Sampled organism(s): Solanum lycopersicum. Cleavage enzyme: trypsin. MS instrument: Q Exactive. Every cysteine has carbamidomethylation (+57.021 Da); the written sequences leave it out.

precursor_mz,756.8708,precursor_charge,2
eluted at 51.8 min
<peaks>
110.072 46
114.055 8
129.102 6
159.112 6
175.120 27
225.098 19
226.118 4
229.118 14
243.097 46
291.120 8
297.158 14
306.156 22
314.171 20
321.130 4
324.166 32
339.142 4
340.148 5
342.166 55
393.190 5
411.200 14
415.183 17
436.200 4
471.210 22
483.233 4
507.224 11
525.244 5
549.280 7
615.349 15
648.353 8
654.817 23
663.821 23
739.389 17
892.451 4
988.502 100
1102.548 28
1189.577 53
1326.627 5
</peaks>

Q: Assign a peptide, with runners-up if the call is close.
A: SVHSNPGWVITCR (prob. 99%)

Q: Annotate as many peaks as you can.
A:
imm. H 110.07
a2 159.11
y1 175.12
internal HS 225.10
b3-H2O 306.16
internal HSN-H2O 321.13
b3 324.17
internal HSN 339.14
b4-H2O 393.19
b4 411.20
y3 436.20
b5-H2O 507.22
b5 525.24
y4 549.28
y5 648.35
y11-H2O++ 654.82
y11++ 663.82
y8 988.50
y9 1102.55
y10 1189.58
y11 1326.63

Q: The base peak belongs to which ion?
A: Ion: y8. m/z: 988.502. Corresponds to the last 8 residues (PGWVITCR), charge 1+.

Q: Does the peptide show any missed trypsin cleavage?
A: Missed sites: 0.